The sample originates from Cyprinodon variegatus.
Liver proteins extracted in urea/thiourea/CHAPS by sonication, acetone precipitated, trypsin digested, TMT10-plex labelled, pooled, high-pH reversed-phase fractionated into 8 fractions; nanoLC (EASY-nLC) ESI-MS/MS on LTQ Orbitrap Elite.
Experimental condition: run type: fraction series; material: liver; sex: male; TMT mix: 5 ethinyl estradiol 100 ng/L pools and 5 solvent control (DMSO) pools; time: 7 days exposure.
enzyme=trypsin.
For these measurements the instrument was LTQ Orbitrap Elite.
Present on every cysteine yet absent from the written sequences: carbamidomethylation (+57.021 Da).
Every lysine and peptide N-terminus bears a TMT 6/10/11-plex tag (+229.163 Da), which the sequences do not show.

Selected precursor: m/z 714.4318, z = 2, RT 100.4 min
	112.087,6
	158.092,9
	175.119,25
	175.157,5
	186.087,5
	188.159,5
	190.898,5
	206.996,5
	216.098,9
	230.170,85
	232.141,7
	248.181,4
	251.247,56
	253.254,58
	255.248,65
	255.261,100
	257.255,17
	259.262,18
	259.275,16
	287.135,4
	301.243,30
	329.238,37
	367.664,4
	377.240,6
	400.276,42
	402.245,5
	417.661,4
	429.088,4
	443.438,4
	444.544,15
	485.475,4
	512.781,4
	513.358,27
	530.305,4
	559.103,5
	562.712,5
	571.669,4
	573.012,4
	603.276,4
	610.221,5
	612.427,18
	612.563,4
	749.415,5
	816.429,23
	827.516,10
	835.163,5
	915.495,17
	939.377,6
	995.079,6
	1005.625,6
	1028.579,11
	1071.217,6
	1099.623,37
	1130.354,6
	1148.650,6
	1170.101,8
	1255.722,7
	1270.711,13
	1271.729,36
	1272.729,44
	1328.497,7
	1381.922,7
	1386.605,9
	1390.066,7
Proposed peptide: VALVTGGAQGIGR (firm, 99%)
Modifications: only the fixed ones
Precursor mass error: +2.2 ppm
Matched intensity: 40%
Bonds covered: 9 of 12
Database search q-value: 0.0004
Protein: 15-hydroxyprostaglandin dehydrogenase [NAD(+)] (A0A3Q2CIT9)
Protein positions: 7-19
Taxon: Cyprinodon variegatus
Observed mass: 1426.849 Da
Stretches of unproven order: T5-G7, G10-I11
Marked peaks:
	112.087,6 imm R-NH3
	158.092,9 y1-NH3
	175.119,25 y1
	175.157,5 ?
	186.087,5 int(GGA)
	188.159,5 ?
	190.898,5 ?
	206.996,5 ?
	216.098,9 int(TGG)
	230.170,85 whole tag
	232.141,7 y2
	248.181,4 ?
	251.247,56 ?
	253.254,58 ?
	255.248,65 ?
	255.261,100 ?
	257.255,17 ?
	259.262,18 ?
	259.275,16 ?
	287.135,4 int(TGGA)
	301.243,30 a1
	329.238,37 b1
	367.664,4 ?
	377.240,6 ?
	400.276,42 b2
	402.245,5 y4
	417.661,4 ?
	429.088,4 ?
	443.438,4 ?
	444.544,15 ?
	485.475,4 ?
	512.781,4 ?
	513.358,27 b3
	530.305,4 y5
	559.103,5 ?
	562.712,5 ?
	571.669,4 ?
	573.012,4 ?
	603.276,4 ?
	610.221,5 ?
	612.427,18 b4
	612.563,4 ?
	749.415,5 ?
	816.429,23 y9
	827.516,10 b7
	835.163,5 ?
	915.495,17 y10
	939.377,6 ?
	995.079,6 ?
	1005.625,6 ?
	1028.579,11 y11
	1071.217,6 ?
	1099.623,37 y12
	1130.354,6 ?
	1148.650,6 ?
	1170.101,8 ?
	1255.722,7 ?
	1270.711,13 ?
	1271.729,36 ?
	1272.729,44 ?
	1328.497,7 ?
	1381.922,7 ?
	1386.605,9 ?
	1390.066,7 ?